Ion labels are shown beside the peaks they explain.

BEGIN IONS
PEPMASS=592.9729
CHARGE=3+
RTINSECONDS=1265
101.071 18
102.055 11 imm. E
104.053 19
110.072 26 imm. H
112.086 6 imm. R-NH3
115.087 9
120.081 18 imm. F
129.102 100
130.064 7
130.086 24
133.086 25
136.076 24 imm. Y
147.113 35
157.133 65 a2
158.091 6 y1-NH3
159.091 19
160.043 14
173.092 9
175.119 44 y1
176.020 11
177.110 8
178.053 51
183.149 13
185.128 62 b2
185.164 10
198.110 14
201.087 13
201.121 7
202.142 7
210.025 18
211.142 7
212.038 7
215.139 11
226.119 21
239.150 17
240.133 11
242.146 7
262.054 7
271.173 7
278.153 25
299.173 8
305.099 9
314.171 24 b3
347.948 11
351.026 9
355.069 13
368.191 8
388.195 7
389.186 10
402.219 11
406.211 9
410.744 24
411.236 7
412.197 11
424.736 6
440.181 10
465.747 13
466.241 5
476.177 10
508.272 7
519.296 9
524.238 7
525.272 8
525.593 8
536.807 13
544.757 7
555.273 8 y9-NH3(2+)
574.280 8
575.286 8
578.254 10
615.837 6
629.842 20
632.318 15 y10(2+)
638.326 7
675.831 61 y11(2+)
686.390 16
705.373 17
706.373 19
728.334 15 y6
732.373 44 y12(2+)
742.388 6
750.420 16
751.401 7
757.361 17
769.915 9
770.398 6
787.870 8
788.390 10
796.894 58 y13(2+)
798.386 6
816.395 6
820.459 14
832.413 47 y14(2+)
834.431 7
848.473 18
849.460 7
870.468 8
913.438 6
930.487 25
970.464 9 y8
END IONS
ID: LAEISHRLEGFYGER
Match probability: 0.99
Next best: none close
Mods: none | Molecular formula: C79H121N23O24 | Calculated monoisotopic mass: 1775.8955 Da | Error: +0.8 ppm | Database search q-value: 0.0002 | Protein: Dedicator of cytokinesis protein 7 (Dock7, Q8R1A4) | Location: 1860-1874 | Precursor neutral mass: 1775.897 Da | Residues the ladder does not order: H6-R7, L8-E9, G10-E14

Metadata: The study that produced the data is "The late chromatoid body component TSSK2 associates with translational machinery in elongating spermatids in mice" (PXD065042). Biological source: Mus musculus. The study asks what the late chromatoid body does in elongating mouse spermatids, by identifying proteins that interact with its marker kinase TSSK2. TSSK2 complexes were immunoprecipitated from adult mouse testis lysate in two replicates and compared with a control mouse IgG immunoprecipitation by LC-MS/MS. Testis lysate in 1% Triton X-100; co-IP with anti-TSSK2 or mouse IgG on Protein G Dynabeads; on-bead digestion; nano-LC C18 40 min gradient; Q Exactive HF DDA top-10 HCD; Mascot/Proteome Discoverer search. Proteins were cut into peptides with trypsin. Instrument used: Q Exactive HF. Fragmentation used: HCD.